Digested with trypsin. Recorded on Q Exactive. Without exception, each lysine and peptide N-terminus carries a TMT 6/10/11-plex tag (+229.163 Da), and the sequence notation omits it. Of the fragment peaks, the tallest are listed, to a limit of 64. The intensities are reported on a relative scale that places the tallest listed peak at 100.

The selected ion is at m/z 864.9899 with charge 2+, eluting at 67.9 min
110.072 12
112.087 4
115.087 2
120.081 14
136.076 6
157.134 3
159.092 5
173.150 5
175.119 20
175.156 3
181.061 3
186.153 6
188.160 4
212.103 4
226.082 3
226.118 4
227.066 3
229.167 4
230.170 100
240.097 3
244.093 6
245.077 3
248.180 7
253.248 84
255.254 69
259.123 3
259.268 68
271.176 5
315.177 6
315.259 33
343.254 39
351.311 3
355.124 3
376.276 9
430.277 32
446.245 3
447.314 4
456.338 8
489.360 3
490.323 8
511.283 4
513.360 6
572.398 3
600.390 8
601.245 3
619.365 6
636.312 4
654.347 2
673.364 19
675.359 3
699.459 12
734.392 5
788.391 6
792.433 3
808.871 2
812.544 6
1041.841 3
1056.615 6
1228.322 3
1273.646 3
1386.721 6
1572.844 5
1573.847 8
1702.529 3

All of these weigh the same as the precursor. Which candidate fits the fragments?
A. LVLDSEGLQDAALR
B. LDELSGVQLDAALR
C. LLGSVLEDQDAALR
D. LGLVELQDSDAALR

C fits best. Matched b and y ions: 6 for A, 4 for B, 13 for C and 5 for D.

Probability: 0.99
Fragment matches:
mz,ion
112.087,immonium R-17
175.119,y1
230.170,whole tag
271.176,y2-17
315.259,a1
343.254,b1
430.277,y4
456.338,b2
513.360,b3
572.398,a4
600.390,b4
673.364,y6
699.459,b5
788.391,y7
812.544,b6
1056.615,b8
1273.646,y12
1386.721,y13